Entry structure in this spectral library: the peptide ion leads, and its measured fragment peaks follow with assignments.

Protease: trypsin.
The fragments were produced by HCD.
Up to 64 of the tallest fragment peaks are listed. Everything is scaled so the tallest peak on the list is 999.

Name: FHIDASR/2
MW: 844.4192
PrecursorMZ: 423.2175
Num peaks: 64
102.0548 16
104.0531 59
110.0714 999 Imm-H
112.0870 20 Imm-R-NH3
115.0867 15
116.0708 33
120.0809 249 Imm-F
129.1022 138
130.0864 125
136.0757 50
138.0663 40
143.1181 26
147.1128 78
148.4153 12
156.0771 12
158.0929 55 y1-NH3
159.0771 15 internal-AS
166.0614 223
175.1191 167 y1
178.1340 29
181.1088 38
187.1078 33
191.3701 12
209.1039 72
209.1407 14
212.1185 139
223.1558 163 internal-HI-CO
224.1189 13
227.2732 60
229.1186 24 internal-ID
232.1402 57
234.6377 59
237.1345 13
240.1125 14
245.1251 65 y2-NH3
251.1506 81 internal-HI
257.1402 244 a2
262.1518 30 y2
268.1084 245
285.1349 613 b2
290.1617 22
300.1549 15 internal-IDA
308.1713 29
315.1779 22 y3-H2O
316.1612 38 y3-NH3
331.2092 100
333.1887 401 y3
334.6564 13
348.1678 14
349.6829 634 y6 2+
366.1762 17 internal-HID
398.2187 55 b3
405.6999 15
414.2126 13 precursor-H2O 2+
431.1896 43 y4-NH3
448.2155 439 y4
468.2683 42
542.2567 13
561.2997 910 y5
571.2831 24
580.3185 18
672.3548 30
698.3603 69 y6
787.3841 17
Match probability: 99%

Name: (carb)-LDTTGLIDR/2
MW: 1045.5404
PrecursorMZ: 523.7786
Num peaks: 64
101.0710 83
104.0530 110
110.0714 193
113.0710 107
115.0865 94
120.0808 60
129.1023 999 a1
130.0864 81
131.0816 127 internal-TG-CO
141.0659 111 internal-TG-H2O
143.0815 104
143.1179 90 internal-GL-CO
147.1128 83
157.0973 485 b1
157.1337 69
158.0928 59 y1-NH3
159.0769 65 internal-TG
171.1125 59 internal-GL
175.1189 802 y1
183.1123 65
183.1494 64
185.0925 108
187.1082 107
189.0868 70 internal-DT-CO
201.1232 122 internal-ID-CO
217.0822 78 internal-DT
227.2676 93
227.2826 126
229.1186 226 internal-ID
256.0936 218
271.1756 78
272.1237 216 b2
273.1198 74 y2-NH3
274.1039 81
278.1536 68
288.2032 106
290.1461 70 y2
312.1566 57
355.1617 95 b3-H2O
357.2021 60
369.1768 63
370.2077 81
401.2874 133
403.2307 198 y3
456.2092 90 b4-H2O
472.3240 307
474.2834 64
516.3142 183 y4
545.3197 235
557.2575 127
573.3359 758 y5
628.4149 92
673.3783 370
674.3834 600 y6
685.4357 121
731.4071 60
742.4587 380
772.4467 110
775.4316 478 y7
813.4936 274
872.4479 200
887.4727 96
890.4589 566 y8
912.5579 60
Match probability: 90%

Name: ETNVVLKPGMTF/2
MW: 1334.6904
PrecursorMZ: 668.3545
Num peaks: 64
101.0710 51
102.0550 160 a1
104.0529 80 Imm-M
110.0713 404
120.0808 253 Imm-F
129.1023 339
130.0863 65
136.0758 231
140.0707 104
141.1022 46
143.1179 42
147.1129 82
155.0816 135 internal-PG
156.0768 52
159.0918 88
166.0866 136 y1
167.0819 42
169.0972 54
173.0923 51
173.1287 44
175.1191 109
183.1494 86
185.0924 115
185.1650 126 internal-VL-CO
186.1239 237 internal-NV-CO
195.0767 100
199.1806 86
201.1236 48
203.1028 99 a2
213.0872 201 b2-H2O
213.1596 45 internal-VL
214.1188 125 internal-NV
216.0980 90 internal-TN
231.0977 90 b2
242.1865 87 internal-LK
267.1340 132 y2
283.1039 130
286.1221 189 internal-PGM
299.1358 51
309.1194 233
313.1873 100 internal-NVV
327.1302 400 b3-H2O
345.1406 255 b3
369.1594 97
381.1772 102
387.1697 197 internal-PGMT
398.2037 232
414.2155 68 internal-KPGM
416.2147 91 a4
426.1985 167 b4-H2O
444.2089 118 b4
480.2459 64
515.2634 55
525.2664 45 b5-H2O
534.2385 121 y5-H2O
552.2491 999 y5
616.3417 58
626.3711 46
662.3332 50 y6-H2O
680.3441 365 y6
793.4280 264 y7
892.4965 351 y8
991.5654 67 y9
1108.5911 87
Match probability: 99%

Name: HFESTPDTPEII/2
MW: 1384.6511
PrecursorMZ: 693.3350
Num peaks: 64
101.0711 137
102.0551 110 Imm-E
104.0529 78
110.0714 732 Imm-H
120.0810 294 Imm-F
129.1024 185
132.1020 116 y1
136.0620 148
136.0759 406
147.1130 116
152.0570 92
156.0771 84
173.1290 69
175.1192 132
181.0723 80
181.0976 67 internal-TP-H2O
185.1651 246
197.1286 141
199.1081 339 internal-TP
207.1127 67
213.0873 83 internal-PD
213.1601 226
215.1395 104 internal-EI-CO
223.1559 73
227.1030 999 internal-PE
227.2827 81
243.1344 79 internal-EI
245.1863 259 y2
257.1402 126 a2
285.1351 351 b2
296.1244 94 internal-TPD-H2O
314.1349 92 internal-TPD
340.1873 228 internal-PEI
342.2030 172
396.1674 146 b3-H2O
414.1777 190 b3
458.1964 72 b8 2+
471.2813 194 y4
483.7196 123
497.7171 182 b9-H2O 2+
501.2086 72 b4
506.7225 97 b9 2+
540.2294 113 internal-PDTPE
562.2388 98 b10-H2O 2+
562.2952 104
566.2361 211
584.2471 410 b5-H2O
602.2578 467 b5
633.3324 222
746.4190 69
751.3771 95
803.4379 445
814.3356 316 b7
871.3718 78
879.3633 106
887.3907 72 a8
897.3745 456 b8-H2O
915.3856 548 b8
931.4970 242
1044.5826 129
1113.4886 134 a10
1123.4702 132 b10-H2O
1141.4803 731 b10
1173.6237 149
Match probability: 99%